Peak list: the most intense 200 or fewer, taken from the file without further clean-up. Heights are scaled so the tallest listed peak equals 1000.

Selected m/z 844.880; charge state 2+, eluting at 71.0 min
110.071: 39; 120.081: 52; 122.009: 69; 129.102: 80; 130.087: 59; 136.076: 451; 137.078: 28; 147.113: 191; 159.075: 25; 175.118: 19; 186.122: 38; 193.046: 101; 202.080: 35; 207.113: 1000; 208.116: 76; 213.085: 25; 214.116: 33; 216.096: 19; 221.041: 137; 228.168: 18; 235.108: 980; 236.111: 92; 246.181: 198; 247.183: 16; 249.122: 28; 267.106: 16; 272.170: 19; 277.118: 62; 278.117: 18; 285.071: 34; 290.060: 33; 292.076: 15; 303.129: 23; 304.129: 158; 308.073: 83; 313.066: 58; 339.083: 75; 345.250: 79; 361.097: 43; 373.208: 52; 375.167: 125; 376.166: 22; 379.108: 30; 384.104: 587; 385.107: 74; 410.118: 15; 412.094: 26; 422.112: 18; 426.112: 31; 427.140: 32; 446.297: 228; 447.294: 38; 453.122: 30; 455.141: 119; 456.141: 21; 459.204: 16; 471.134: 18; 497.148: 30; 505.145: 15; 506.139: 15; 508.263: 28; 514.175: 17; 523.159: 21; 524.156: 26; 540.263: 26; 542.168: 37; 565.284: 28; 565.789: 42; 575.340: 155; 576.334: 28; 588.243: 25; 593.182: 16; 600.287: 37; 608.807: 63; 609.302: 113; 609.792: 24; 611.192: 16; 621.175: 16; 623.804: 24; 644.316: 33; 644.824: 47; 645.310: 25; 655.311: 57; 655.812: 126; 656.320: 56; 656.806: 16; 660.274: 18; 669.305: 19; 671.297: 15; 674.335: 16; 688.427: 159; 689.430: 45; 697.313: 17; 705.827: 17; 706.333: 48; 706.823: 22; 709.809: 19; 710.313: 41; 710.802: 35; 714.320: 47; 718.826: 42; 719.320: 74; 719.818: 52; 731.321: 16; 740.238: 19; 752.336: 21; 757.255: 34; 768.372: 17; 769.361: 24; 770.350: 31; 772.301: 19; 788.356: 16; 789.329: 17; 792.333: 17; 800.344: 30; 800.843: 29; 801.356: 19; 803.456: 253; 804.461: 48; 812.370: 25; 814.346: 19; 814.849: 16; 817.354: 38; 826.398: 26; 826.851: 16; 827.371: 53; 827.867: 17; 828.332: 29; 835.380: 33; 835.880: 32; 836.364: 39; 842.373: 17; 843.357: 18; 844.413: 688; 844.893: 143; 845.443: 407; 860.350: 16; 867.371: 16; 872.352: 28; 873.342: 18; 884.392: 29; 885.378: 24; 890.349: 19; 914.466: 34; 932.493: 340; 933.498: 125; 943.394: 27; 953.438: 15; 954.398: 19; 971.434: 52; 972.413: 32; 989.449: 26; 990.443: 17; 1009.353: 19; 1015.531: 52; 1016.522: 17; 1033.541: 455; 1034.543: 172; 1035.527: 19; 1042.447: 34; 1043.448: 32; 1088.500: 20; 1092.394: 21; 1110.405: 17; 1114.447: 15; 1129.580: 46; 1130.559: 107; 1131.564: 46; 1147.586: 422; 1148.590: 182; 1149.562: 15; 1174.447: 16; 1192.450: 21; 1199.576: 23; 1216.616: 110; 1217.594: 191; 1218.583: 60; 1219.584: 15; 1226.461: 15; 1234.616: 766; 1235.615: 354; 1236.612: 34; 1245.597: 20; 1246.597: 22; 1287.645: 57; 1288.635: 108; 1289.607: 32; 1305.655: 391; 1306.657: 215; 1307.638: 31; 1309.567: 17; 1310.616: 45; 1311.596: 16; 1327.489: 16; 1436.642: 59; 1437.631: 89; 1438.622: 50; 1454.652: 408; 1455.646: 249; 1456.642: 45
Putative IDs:
1) AYC[Methylthio]ASNTEDLETVVK (confidence 99%)
Modified residues: methylthio (MMTS) blocking on C3 | Share of listed intensity explained: 69% | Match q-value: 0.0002 | Residues whose order the peaks leave open: A1-Y2
Labelled peaks: 129.102 (y1-H2O+); 130.087 (y1-NH3+); 136.076 (Imm-Y); 137.078 (Imm-Y isotope); 147.113 (y1+); 159.075 (AS internal); 193.046 (C[Methylthio]A-CO internal); 202.080 (SN internal); 207.113 (a2+); 208.116 (a2+ isotope); 216.096 (NT internal); 221.041 (C[Methylthio]A internal); 228.168 (y2-H2O+); 235.108 (b2+); 236.111 (b2+ isotope); 246.181 (y2+); 247.183 (y2+ isotope); 285.071 (YC[Methylthio]-CO internal); 290.060 (C[Methylthio]AS-H2O internal); 303.129 (SNT internal); 308.073 (C[Methylthio]AS internal); 313.066 (YC[Methylthio] internal); 345.250 (y3+); 384.104 (b3+); 385.107 (b3+ isotope); 446.297 (y4+); 455.141 (b4+); 456.141 (b4+ isotope); 471.134 (YC[Methylthio]AS internal); 514.175 (a5+); 542.168 (b5+); 575.340 (y5+); 608.807 (y11-H2O++); 609.302 (y11-NH3++); 688.427 (y6+); 689.430 (y6+ isotope); 718.826 (y13-H2O++); 719.320 (y13-NH3++); 719.818 (y13-NH3++ isotope); 740.238 (b7-NH3+); 803.456 (y7+); 804.461 (y7+ isotope); 836.364 (precursor-NH3++); 932.493 (y8+); 933.498 (y8+ isotope); 1015.531 (y9-H2O+); 1033.541 (y9+); 1034.543 (y9+ isotope); 1129.580 (y10-H2O+); 1130.559 (y10-NH3+); 1131.564 (y10-NH3+ isotope); 1147.586 (y10+); 1148.590 (y10+ isotope); 1216.616 (y11-H2O+); 1217.594 (y11-NH3+); 1234.616 (y11+); 1235.615 (y11+ isotope); 1236.612 (y11+ 2nd isotope); 1287.645 (y12-H2O+); 1288.635 (y12-NH3+); 1305.655 (y12+); 1306.657 (y12+ isotope); 1327.489 (b12-NH3+); 1436.642 (y13-H2O+); 1437.631 (y13-NH3+); 1438.622 (y13-NH3+ isotope); 1454.652 (y13+); 1455.646 (y13+ isotope); 1456.642 (y13+ 2nd isotope)

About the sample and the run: Taxonomy: Rattus norvegicus. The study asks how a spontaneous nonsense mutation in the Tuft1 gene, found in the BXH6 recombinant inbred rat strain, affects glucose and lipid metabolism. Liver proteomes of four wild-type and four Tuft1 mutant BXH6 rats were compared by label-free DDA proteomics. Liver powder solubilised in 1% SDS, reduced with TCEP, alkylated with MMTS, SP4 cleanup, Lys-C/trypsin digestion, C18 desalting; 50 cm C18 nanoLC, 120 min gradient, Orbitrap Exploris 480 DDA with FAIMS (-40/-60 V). Sample conditions: strain: BXH6 recombinant inbred; material: liver; genotype: wild type. The digesting enzyme was trypsin. The fragmentation method was HCD, and the measurements were made on Orbitrap Exploris 480.